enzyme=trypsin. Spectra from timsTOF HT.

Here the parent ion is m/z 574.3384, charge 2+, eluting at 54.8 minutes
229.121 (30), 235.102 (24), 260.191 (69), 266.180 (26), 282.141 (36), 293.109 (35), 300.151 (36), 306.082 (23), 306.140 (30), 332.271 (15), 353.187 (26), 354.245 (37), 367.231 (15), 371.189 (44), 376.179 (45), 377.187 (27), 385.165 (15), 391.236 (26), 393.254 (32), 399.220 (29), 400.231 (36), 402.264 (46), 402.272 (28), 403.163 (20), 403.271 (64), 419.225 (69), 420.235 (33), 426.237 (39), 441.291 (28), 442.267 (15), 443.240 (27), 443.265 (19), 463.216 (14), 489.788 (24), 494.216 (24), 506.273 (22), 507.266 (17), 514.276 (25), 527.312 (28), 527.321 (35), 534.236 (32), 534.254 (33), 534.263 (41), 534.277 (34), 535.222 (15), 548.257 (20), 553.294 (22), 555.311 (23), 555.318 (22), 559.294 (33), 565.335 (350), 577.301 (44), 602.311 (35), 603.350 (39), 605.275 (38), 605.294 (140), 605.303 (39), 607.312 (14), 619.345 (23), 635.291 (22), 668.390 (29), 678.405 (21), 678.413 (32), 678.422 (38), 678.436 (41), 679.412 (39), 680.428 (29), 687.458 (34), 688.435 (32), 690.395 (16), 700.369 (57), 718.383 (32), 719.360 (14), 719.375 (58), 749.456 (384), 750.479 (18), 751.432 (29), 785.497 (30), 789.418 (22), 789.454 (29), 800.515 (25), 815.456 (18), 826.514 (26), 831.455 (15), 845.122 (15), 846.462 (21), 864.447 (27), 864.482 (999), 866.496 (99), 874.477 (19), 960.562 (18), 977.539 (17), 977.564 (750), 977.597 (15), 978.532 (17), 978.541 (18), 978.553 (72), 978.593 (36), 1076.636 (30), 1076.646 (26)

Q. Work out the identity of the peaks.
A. 402.27 = y4 | 565.34 = y5 +Y | 678.42 = y6 +L | 749.46 = y7 +A | 864.48 = y8 +D | 977.56 = y9 +I | 1076.64 = y10 +V | 399.22 = b4 | 846.46 = y8-H2O | 463.22 = internal-DALY

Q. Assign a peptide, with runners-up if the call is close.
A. AVIDALYAAIK
Est. probability: 99%
Other possibilities: -

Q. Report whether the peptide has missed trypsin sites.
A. No missed cleavages.

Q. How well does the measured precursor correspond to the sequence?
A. Theoretical m/z 574.3397; mass error -2.3 ppm.